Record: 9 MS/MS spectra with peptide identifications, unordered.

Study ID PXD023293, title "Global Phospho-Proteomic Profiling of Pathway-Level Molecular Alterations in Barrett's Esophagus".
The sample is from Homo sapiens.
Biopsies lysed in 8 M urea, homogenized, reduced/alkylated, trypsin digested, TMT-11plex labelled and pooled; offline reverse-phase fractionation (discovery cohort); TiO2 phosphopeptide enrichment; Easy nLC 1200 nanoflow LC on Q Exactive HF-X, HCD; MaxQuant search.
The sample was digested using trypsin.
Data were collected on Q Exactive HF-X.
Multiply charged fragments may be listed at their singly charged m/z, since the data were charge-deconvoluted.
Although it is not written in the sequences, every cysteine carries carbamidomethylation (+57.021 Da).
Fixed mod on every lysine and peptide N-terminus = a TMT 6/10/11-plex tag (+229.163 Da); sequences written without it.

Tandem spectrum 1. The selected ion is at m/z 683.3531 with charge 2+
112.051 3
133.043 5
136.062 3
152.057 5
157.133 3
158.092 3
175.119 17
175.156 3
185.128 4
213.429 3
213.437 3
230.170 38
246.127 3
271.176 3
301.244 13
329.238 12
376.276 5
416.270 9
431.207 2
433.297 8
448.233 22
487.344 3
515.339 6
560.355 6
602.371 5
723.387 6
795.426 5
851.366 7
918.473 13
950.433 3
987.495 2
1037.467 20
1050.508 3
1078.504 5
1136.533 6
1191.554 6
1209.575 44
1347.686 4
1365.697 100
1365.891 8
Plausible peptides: {"VSVSSGGDCIR": "secure, 99%"}
Precursor error: -0.3 ppm
Bond coverage: 7 of 10
Protein: Laminin subunit alpha-2 (LAMA2, P24043)
Protein positions: 2146-2156
Protein's organism: Homo sapiens
Peak labels: imm C(cam) = 133.043 | y1-NH3 = 158.092 | y1 = 175.119 | cleaved tag = 230.170 | y2-NH3 = 271.176 | a1 = 301.244 | b1 = 329.238 | b2 = 416.270 | y3-NH3 = 431.207 | y3 = 448.233 | a3 = 487.344 | b3 = 515.339 | b4 = 602.371 | y8 = 851.366 | b8 = 918.473 | y9 = 950.433 | y10 = 1037.467 | a9 = 1050.508 | b9 = 1078.504 | precursor = 1365.697

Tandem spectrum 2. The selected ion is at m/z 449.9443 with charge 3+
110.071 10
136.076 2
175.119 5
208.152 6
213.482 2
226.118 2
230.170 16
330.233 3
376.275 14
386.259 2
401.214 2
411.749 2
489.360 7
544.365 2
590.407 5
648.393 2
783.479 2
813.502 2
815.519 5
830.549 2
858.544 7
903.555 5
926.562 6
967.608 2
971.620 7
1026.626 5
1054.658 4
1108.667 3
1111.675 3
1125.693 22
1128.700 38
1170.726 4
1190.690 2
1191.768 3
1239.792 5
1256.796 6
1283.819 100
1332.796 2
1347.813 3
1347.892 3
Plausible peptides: {"M[Oxidation]RPQTLK": "probable, 90%"}
Precursor error: +0.1 ppm
Bond coverage: 5 of 6
Protein: Epidermal growth factor receptor kinase substrate 8-like protein 2 (EPS8L2, Q9H6S3)
Protein positions: 180-186
Protein's organism: Homo sapiens
Peak labels: cleaved tag = 230.170 | y1 = 376.275 | y2 = 489.360 | y3 = 590.407 | y5 = 815.519 | y6 = 971.620 | precursor = 1347.813

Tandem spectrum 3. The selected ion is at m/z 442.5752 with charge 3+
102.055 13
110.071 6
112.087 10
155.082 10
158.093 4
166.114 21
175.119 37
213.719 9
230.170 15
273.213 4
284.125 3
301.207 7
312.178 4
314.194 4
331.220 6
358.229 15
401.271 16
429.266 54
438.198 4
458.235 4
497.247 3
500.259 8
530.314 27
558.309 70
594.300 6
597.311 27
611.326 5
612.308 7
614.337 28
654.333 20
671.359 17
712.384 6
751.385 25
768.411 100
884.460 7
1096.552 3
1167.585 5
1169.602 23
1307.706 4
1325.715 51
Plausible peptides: {"AGAEPGPGERR": "secure, 99%"}
Precursor error: -1.0 ppm
Bond coverage: 8 of 10
Protein: Protein phosphatase 1 regulatory subunit 12C (PPP1R12C, Q9BZL4)
Protein positions: 33-43
Protein's organism: Homo sapiens
Peak labels: imm E = 102.055 | imm R-NH3 = 112.087 | internal-PG = 155.082 | y1-NH3 = 158.093 | y2^2 = 166.114 | y1 = 175.119 | cleaved tag = 230.170 | a1 = 273.213 | internal-EPG = 284.125 | b1 = 301.207 | y2-NH3 = 314.194 | y2 = 331.220 | b2 = 358.229 | a3 = 401.271 | b3 = 429.266 | internal-PGPGE = 438.198 | y4-NH3 = 500.259 | a4 = 530.314 | b4 = 558.309 | internal-PGPGER = 594.300 | y5-NH3 = 597.311 | y5 = 614.337 | y6-NH3 = 654.333 | y6 = 671.359 | b6 = 712.384 | y7-NH3 = 751.385 | y7 = 768.411 | precursor = 1325.715

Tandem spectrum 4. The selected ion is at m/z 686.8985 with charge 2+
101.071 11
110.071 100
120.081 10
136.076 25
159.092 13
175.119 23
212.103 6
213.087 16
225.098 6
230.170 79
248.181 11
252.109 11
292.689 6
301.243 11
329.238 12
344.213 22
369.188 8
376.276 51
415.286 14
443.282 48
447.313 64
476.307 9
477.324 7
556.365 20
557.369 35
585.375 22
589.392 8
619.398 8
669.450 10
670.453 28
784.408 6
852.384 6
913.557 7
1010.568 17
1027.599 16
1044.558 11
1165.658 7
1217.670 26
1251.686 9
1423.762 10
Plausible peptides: {"VFIVGGANPNR": "probable, 90%"}
Precursor error: -0.1 ppm
Bond coverage: 4 of 10
Protein: Rab9 effector protein with kelch motifs (RABEPK, Q7Z6M1)
Protein positions: 50-60
Protein's organism: Homo sapiens
Peak labels: imm F = 120.081 | y1 = 175.119 | cleaved tag = 230.170 | a1 = 301.243 | b1 = 329.238 | y3-NH3 = 369.188 | b2 = 476.307 | b3 = 589.392 | b4-H2O = 670.453 | y8 = 784.408 | y10 = 1044.558

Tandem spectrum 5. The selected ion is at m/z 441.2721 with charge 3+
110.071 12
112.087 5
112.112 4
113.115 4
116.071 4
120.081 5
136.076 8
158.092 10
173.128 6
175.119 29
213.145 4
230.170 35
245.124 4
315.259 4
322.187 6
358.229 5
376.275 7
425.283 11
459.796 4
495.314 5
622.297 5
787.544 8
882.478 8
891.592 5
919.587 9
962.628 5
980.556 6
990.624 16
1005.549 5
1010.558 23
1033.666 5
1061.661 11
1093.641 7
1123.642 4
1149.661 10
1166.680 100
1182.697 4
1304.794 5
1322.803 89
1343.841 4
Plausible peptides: {"IKSMAASR": "probable, 90%"}
Precursor error: -0.7 ppm
Bond coverage: 5 of 7
Protein: Spectrin alpha chain, non-erythrocytic 1 (SPTAN1, Q13813)
Protein positions: 1749-1756
Protein's organism: Homo sapiens
Peak labels: imm R-NH3 = 112.087 | y1-NH3 = 158.092 | y1 = 175.119 | cleaved tag = 230.170 | y2-NH3 = 245.124 | a1 = 315.259 | b4^2 = 459.796 | b5^2 = 495.314 | y6 = 622.297 | b3 = 787.544

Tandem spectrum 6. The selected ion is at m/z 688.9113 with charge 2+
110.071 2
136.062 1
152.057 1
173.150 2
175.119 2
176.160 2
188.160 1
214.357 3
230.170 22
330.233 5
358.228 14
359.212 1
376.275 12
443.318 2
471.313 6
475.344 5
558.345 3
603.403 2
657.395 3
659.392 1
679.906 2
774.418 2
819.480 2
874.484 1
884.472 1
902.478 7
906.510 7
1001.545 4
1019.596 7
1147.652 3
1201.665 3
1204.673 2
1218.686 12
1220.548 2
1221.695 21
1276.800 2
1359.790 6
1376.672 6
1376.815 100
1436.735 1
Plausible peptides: {"QLSESQVK": "secure, 99%"}
Precursor error: +0.3 ppm
Bond coverage: 6 of 7
Protein: Serine/threonine-protein phosphatase 2A catalytic subunit alpha isoform (PPP2CA, P67775)
Protein positions: 22-29
Protein's organism: Homo sapiens
Peak labels: cleaved tag = 230.170 | a1 = 330.233 | b1 = 358.228 | y1 = 376.275 | a2 = 443.318 | b2 = 471.313 | y2 = 475.344 | b3 = 558.345 | y3 = 603.403 | precursor-H2O^2 = 679.906 | b5 = 774.418 | y5 = 819.480 | a6 = 874.484 | b6-H2O = 884.472 | b6 = 902.478 | y6 = 906.510 | b7 = 1001.545 | y7 = 1019.596 | precursor = 1376.815

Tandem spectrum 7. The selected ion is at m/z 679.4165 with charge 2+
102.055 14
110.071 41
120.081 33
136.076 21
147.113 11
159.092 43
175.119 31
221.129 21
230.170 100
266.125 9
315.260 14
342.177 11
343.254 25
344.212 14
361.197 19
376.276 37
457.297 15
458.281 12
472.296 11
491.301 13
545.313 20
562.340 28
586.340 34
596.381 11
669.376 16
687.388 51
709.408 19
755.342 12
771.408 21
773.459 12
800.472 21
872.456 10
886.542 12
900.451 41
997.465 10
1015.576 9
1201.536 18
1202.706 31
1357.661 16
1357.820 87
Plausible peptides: {"IEITSLLPSR": "probable, 90%"}
Precursor error: +0.4 ppm
Bond coverage: 5 of 9
Protein: Nucleoporin Nup43 (NUP43, Q8NFH3)
Protein positions: 340-349
Protein's organism: Homo sapiens
Peak labels: imm E = 102.055 | y1 = 175.119 | cleaved tag = 230.170 | a1 = 315.260 | y3-NH3 = 342.177 | b1 = 343.254 | b2 = 472.296 | b5 = 773.459 | b6 = 886.542 | y9 = 1015.576 | precursor = 1357.820

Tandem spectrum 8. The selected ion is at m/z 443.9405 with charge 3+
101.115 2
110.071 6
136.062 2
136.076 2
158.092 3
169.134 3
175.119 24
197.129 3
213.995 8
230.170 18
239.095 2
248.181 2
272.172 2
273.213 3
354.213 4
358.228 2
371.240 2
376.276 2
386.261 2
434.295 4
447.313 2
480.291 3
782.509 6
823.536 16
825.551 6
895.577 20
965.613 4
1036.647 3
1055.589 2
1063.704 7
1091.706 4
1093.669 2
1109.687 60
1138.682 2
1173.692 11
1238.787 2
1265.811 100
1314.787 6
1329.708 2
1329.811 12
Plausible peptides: {"AGM[Oxidation]PKPVR": "probable, 90%"}
Precursor error: -0.6 ppm
Bond coverage: 4 of 7
Protein: Actin-related protein 10 (ACTR10, Q9NZ32)
Protein positions: 46-53
Protein's organism: Homo sapiens
Peak labels: y1-NH3 = 158.092 | y1 = 175.119 | cleaved tag = 230.170 | a1 = 273.213 | y3-NH3 = 354.213 | b2 = 358.228 | y3 = 371.240 | b5^2 = 480.291 | y5 = 825.551 | b5-CH4SO = 895.577 | y7-CH4SO = 965.613 | precursor = 1329.811

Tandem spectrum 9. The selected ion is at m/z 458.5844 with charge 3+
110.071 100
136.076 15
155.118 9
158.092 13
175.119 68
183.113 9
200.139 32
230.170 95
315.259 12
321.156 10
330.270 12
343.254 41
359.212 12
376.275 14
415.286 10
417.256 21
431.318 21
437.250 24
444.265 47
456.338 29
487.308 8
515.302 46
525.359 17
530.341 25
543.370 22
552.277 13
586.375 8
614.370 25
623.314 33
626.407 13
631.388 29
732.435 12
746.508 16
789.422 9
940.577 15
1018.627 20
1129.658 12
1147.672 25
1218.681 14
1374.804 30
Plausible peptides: {"VDAVHADVYR": "secure, 99%"}
Precursor error: +0.8 ppm
Bond coverage: 7 of 9
Protein: Condensin complex subunit 2 (NCAPH, Q15003)
Protein positions: 169-178
Protein's organism: Homo sapiens
Peak labels: imm H = 110.071 | imm Y = 136.076 | y1-NH3 = 158.092 | y1 = 175.119 | cleaved tag = 230.170 | y2-NH3 = 321.156 | y3 = 437.250 | b2 = 444.265 | a3 = 487.308 | b3 = 515.302 | y4 = 552.277 | a4 = 586.375 | b4 = 614.370 | y5 = 623.314